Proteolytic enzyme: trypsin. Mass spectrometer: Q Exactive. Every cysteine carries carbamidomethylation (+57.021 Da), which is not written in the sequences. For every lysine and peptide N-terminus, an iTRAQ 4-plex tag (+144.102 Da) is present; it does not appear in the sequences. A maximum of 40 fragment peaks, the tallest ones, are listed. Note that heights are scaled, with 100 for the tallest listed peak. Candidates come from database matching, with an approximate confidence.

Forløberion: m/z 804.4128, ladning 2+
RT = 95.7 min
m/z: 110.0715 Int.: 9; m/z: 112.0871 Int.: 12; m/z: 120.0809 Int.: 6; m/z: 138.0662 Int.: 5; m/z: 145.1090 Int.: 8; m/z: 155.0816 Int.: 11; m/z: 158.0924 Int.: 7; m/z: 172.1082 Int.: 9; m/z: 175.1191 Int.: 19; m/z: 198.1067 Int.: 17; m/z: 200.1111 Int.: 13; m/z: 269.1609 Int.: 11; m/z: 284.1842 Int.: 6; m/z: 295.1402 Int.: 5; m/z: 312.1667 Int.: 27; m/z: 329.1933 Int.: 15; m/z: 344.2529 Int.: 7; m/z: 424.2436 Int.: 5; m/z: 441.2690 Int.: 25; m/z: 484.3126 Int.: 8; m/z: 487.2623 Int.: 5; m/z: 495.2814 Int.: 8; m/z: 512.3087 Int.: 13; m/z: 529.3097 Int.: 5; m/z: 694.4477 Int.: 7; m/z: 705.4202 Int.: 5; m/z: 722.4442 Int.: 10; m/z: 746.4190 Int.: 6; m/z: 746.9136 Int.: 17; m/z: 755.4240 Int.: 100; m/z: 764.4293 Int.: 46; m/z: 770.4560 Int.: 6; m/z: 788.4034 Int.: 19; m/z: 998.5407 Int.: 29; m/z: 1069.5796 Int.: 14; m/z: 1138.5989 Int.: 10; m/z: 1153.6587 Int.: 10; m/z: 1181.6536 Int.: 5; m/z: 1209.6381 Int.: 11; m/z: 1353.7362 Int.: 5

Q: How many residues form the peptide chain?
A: Peptide length = 14 residues.

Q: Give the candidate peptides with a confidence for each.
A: RAS[Phospho]APLPGFSAPGR
ID confidence: 99%

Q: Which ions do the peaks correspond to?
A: 175.1191 = y1+ | 329.1933 = y3+ | 487.2623 = y5+ | 788.4034 = y8+ | 998.5407 = y10+ | 1069.5796 = y11+ | 158.0924 = y1-NH3+ | 312.1667 = y3-NH3+ | 1138.5989 = y12-H3PO4+ | 1209.6381 = y13-H3PO4+ | 441.2690 = b3-H3PO4+ | 512.3087 = b4-H3PO4+ | 722.4442 = b6-H3PO4+ | 1181.6536 = b11-H3PO4+ | 344.2529 = a2+ | 755.4240 = p-H3PO4++ | 155.0816 = int PG | 112.0871 = immonium R-NH3 | 120.0809 = immonium F | 145.1090 = cleaved tag

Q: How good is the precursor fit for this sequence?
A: Calc. m/z 804.4124, error +0.5 ppm.

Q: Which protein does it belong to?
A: Heat shock protein beta-6 (Hspb6, Q5EBG6), residues 14 to 27.